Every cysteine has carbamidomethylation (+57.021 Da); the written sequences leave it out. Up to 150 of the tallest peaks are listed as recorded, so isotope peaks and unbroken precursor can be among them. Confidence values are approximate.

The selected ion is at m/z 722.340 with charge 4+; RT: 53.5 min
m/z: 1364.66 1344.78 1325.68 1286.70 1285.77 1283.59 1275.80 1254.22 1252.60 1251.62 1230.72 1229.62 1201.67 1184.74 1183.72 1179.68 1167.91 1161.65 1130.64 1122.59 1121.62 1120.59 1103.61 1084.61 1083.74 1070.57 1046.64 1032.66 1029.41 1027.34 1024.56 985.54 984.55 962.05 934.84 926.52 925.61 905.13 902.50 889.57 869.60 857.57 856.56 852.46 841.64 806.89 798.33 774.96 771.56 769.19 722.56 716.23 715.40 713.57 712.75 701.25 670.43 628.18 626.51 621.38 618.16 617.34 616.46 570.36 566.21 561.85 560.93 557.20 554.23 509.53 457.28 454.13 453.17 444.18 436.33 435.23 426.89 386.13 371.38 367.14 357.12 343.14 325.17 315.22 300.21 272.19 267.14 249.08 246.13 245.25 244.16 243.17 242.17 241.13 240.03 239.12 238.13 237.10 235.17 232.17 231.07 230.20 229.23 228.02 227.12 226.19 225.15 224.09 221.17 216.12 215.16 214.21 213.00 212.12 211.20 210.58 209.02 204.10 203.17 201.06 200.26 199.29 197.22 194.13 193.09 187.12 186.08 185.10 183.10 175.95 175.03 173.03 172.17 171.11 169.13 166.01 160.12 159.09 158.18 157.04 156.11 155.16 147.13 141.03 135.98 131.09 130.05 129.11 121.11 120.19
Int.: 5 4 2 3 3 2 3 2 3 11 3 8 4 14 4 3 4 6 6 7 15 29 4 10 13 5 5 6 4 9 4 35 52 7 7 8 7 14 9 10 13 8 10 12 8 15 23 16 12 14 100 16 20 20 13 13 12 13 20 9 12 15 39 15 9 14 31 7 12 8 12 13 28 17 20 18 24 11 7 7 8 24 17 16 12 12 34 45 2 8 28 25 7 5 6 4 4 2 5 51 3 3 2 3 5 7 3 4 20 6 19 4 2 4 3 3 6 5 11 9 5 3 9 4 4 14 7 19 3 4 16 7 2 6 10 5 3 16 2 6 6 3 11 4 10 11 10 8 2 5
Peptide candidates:
- EHWLPAHFTGDSSAVMPGNHVATPDGR [confident, 99%]
Mods: none | Molecular formula: C126H184N38O39S | Calculated mass: 2885.3304 Da | Intensity explained: 29% | Bond coverage: 13 of 26 | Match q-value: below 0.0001 | Neutral mass: 2885.331 Da | Stretches of unproven order: E1-H2, P5-H7, F8-D11, S12-V15, P17-N19, A22-T23, P24-D25
Peak identities:
232.17  y2+
249.08  b2-H2O+
616.46  y6+
267.14  b2+
1120.59  y11+
453.17  b3+
426.89  y8++
798.33  y16++
715.40  y7+
436.33  b7++
626.51  y12++
215.16  y2-NH3+
435.23  b3-H2O+
444.18  y4+
159.09  W immonium
175.03  y1+
1121.62  y11+ 13C
617.34  y6+ 13C
852.46  y8+
1251.62  y12+
566.21  b4+
120.19  F immonium
239.12  a2+
214.21  y2-H2O+
1252.60  y12+ 13C

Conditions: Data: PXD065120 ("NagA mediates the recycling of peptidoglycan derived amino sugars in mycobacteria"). The biological source of the sample is Mycolicibacterium smegmatis. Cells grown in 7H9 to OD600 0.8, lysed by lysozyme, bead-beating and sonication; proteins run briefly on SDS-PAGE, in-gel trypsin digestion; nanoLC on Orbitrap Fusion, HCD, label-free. Conditions of this sample: material: whole cells; medium: Middlebrook 7H9; time: mid-exponential phase (OD600 0.8); genotype: wild type. Protease used: trypsin. The instrument used was Orbitrap Fusion. Low-resolution MS/MS; allow 0.5 m/z on fragment masses.